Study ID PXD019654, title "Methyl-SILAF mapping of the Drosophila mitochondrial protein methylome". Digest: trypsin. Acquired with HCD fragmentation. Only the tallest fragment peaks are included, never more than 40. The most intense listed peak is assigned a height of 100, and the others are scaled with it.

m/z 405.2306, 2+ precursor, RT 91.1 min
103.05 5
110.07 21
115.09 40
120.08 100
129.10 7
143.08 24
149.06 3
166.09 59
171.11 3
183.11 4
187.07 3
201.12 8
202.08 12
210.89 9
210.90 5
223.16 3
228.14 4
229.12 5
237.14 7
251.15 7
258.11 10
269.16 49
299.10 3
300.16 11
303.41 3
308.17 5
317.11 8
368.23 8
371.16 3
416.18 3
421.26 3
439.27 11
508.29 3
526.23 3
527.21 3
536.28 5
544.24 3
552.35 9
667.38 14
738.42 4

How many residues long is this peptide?
It has 8 residues.

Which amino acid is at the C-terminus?
Leucine or isoleucine, written L/I.

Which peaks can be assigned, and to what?
* 269.16 = y2 +HL
* 368.23 = y3 +V
* 439.27 = y4 +A
* 552.35 = y5 +L
* 667.38 = y6 +D
* 738.42 = y7 +A
* 143.08 = b2 +AA
* 258.11 = b3 +D
* 251.15 = y2-H2O
* 421.26 = y4-H2O
* 115.09 = a2
* 300.16 = int ADL
* 308.17 = int AVH
* 110.07 = imm H

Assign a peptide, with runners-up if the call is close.
AADLAVHL
Certainty: very strong

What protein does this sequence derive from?
Succinate--CoA ligase [ADP-forming] subunit beta, mitochondrial (ScsbetaA, Q95U38), residues 422 to 429.

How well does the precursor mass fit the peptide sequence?
m/z calculated: 405.2294. Resulting error: +2.9 ppm.

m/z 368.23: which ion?
The peak at m/z 368.23 is y3: the last 3 residues (VHL), charge 1+.